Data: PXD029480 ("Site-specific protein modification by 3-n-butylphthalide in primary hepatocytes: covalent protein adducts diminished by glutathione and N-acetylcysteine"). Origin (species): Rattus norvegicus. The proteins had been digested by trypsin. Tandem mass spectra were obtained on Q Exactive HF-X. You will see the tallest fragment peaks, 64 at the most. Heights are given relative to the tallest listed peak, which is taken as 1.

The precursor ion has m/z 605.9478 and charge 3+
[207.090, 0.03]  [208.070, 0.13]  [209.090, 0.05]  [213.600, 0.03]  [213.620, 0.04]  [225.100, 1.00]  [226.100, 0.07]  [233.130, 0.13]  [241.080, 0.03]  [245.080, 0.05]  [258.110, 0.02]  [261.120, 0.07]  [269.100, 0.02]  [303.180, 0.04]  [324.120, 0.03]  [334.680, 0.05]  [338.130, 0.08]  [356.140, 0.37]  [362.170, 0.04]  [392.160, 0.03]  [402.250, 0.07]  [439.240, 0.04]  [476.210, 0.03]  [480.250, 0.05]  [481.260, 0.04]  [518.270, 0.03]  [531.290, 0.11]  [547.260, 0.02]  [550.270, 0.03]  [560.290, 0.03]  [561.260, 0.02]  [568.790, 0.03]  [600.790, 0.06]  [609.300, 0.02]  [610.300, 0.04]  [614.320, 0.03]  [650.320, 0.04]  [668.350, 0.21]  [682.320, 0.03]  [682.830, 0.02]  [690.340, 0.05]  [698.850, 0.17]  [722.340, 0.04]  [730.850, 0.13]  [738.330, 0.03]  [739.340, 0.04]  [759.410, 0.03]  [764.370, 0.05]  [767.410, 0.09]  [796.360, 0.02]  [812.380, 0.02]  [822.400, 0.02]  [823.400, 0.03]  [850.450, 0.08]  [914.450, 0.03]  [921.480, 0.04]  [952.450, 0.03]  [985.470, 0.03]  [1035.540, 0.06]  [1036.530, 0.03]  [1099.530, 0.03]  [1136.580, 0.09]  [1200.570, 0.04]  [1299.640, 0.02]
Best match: SHMPYTNAM[+15.9949]VHEVQR
Est. probability: 0.99
Modified residues: oxidation on M9
Elemental formula: C76H118N24O24S2
Calculated mass: 1814.8192 Da
Matched intensity: 69%
Taxon: Rattus norvegicus
Measured neutral mass: 1814.822 Da
Residues the ladder does not order: S1-H2, Q14-R15
Assignments:
207.090	b2-18
225.100	b2
303.180	y2
334.680	y5(2+)
338.130	b3-18
356.140	b3
362.170	internal PYT
402.250	y3
476.210	internal PYTN
518.270	y9-64(2+)
531.290	y4
550.270	y9(2+)
568.790	y10-64(2+)
600.790	y10(2+)
650.320	y11-64(2+)
668.350	y5
682.320	y11(2+)
698.850	y12-64(2+)
722.340	y12-17(2+)
730.850	y12(2+)
764.370	y13-64(2+)
767.410	y6
796.360	y13(2+)
850.450	y7-64
914.450	y7
985.470	y8
1099.530	y9
1136.580	y10-64
1200.570	y10
1299.640	y11-64